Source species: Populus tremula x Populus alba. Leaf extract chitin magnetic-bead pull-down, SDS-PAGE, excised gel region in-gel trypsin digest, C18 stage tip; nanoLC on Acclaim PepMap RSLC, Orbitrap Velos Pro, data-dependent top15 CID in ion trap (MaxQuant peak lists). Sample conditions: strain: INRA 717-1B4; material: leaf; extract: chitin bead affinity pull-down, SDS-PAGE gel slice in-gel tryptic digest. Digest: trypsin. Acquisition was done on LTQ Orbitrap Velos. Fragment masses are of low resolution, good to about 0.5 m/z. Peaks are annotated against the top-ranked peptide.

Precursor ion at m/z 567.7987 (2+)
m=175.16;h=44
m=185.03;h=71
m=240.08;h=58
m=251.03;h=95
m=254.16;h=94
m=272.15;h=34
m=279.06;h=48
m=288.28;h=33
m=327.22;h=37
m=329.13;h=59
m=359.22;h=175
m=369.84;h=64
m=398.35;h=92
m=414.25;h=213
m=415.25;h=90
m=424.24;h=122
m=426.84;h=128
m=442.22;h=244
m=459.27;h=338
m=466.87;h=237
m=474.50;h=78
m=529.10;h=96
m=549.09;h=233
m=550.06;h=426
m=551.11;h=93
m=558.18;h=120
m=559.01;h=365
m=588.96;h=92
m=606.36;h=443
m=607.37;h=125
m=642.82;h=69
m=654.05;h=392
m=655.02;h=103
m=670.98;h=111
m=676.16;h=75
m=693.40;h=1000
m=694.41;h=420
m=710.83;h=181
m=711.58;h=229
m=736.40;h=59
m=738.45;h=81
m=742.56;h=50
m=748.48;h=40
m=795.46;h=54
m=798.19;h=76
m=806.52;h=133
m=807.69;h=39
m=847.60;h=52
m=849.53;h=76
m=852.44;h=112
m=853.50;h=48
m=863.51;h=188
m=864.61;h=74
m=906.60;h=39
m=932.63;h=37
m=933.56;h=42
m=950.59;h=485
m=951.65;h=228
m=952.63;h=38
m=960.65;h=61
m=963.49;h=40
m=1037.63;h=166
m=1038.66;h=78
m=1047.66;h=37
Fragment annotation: 175.16 y1 +R; 288.28 y2 +I; 459.27 y4 +GN; 606.36 y5 +F; 693.40 y6 +S; 806.52 y7 +L; 863.51 y8 +G; 950.59 y9 +S; 1037.63 y10 +S; 185.03 b2 +PS; 272.15 b3 +S; 329.13 b4 +G; 442.22 b5 +L; 960.65 b10; 933.56 y9-NH3; 466.87 y9-H2O++; 254.16 b3-H2O; 424.24 b5-H2O; 414.25 a5; 559.01 parent-H2O++; 607.37 y5 M+1; 694.41 y6 M+1; 807.69 y7 M+1; 864.61 y8 M+1; 951.65 y9 M+1; 1038.66 y10 M+1
Best hit: PSSGLSFGNIR
Estimated confidence: 0.99
Backbone bonds with an ion: 9 of 10 | Order not fixed by the main ion series: G8-N9